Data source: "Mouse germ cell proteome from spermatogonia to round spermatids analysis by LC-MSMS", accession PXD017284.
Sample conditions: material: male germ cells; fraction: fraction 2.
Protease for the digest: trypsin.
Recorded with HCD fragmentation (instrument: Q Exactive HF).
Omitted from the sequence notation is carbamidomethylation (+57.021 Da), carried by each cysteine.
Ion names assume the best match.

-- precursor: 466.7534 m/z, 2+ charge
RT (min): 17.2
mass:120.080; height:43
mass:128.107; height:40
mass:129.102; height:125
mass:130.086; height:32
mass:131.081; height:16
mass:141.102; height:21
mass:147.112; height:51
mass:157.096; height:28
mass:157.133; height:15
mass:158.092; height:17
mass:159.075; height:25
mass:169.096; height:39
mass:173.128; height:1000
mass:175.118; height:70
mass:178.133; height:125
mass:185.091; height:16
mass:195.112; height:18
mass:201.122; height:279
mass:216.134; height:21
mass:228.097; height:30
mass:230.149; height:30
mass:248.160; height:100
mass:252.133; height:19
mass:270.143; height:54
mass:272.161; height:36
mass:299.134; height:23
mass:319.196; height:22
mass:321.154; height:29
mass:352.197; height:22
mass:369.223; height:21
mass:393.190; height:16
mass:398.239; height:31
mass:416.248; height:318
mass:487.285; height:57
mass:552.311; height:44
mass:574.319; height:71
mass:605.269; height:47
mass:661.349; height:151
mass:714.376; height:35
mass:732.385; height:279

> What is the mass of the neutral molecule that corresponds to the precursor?
931.492 Da, where the mass equals 2 times (m/z − 1.00728).

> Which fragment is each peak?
[(147.112, "y1"), (248.160, "y2"), (319.196, "y3"), (416.248, "y4"), (487.285, "y5"), (574.319, "y6"), (661.349, "y7"), (732.385, "y8"), (201.122, "b2"), (272.161, "b3"), (129.102, "y1-18"), (130.086, "y1-17"), (230.149, "y2-18"), (398.239, "y4-18"), (714.376, "y8-18"), (173.128, "a2"), (131.081, "int. AS-28"), (141.102, "int. AP-28"), (159.075, "int. AS"), (169.096, "int. AP"), (252.133, "int. PAT-18"), (270.143, "int. PAT")]

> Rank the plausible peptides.
SLASSAPATK, 0.99

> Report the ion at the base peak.
m/z 173.128, ion a2, the first 2 residues (SL), charge 1+, minus CO.